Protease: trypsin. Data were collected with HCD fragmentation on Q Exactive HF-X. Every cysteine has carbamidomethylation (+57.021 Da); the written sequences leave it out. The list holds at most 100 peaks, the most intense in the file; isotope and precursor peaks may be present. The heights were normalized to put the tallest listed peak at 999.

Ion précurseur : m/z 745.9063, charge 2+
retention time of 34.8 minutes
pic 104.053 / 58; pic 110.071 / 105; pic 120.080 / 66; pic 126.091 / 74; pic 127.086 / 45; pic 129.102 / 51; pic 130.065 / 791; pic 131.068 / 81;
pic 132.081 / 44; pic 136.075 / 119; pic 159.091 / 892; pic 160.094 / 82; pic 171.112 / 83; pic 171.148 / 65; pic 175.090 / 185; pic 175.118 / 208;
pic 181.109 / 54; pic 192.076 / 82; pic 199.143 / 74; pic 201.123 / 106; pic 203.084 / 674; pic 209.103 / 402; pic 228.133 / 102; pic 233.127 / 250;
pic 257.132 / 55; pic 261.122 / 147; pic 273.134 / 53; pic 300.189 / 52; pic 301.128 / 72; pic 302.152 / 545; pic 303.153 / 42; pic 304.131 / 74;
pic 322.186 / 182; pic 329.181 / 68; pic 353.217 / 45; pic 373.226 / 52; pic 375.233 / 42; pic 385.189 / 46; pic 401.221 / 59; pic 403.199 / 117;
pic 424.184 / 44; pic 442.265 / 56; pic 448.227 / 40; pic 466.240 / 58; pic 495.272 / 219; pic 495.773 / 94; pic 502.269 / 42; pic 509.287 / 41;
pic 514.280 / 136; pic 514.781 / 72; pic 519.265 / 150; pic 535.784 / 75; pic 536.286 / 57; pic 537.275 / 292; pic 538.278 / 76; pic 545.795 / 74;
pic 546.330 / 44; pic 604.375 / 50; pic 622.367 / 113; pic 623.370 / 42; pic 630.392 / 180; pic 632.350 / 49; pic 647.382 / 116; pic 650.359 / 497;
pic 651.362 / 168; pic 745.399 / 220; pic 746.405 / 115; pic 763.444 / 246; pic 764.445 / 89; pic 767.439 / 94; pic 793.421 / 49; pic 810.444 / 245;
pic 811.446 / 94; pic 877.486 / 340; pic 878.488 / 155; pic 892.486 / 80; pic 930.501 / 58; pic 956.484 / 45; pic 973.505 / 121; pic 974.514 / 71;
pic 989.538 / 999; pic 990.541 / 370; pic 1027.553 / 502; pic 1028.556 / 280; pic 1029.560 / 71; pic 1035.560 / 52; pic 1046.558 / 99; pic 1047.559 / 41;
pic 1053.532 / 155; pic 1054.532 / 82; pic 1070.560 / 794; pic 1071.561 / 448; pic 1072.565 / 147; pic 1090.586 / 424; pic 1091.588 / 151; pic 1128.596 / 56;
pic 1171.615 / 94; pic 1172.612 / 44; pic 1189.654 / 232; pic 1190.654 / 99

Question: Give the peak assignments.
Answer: y1 +R (175.118), y5 (630.392), y7 +FD (892.486), y8 +P (989.538), y8^2 (495.272), y9 +T (1090.586), y9^2 (545.795), y10 +V (1189.654), b2 +MA (203.084), b3 +V (302.152), b4 +V (401.221), b5 +T (502.269), a2 (175.090), a4 (373.226), int(VVT) (300.189), immonium M (104.053), immonium F (120.080), immonium K(ac)-NH3 (126.091), b3 M+1 (303.153), y8^2 M+1 (495.773), y8 M+1 (990.541), y9 M+1 (1091.588), y10 M+1 (1190.654)

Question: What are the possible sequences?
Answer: MAVVTPFDK[Acetyl]TALR (almost certain, 99%)

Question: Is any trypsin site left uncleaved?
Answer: Zero.

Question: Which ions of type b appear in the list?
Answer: b2, b3, b4 and b5.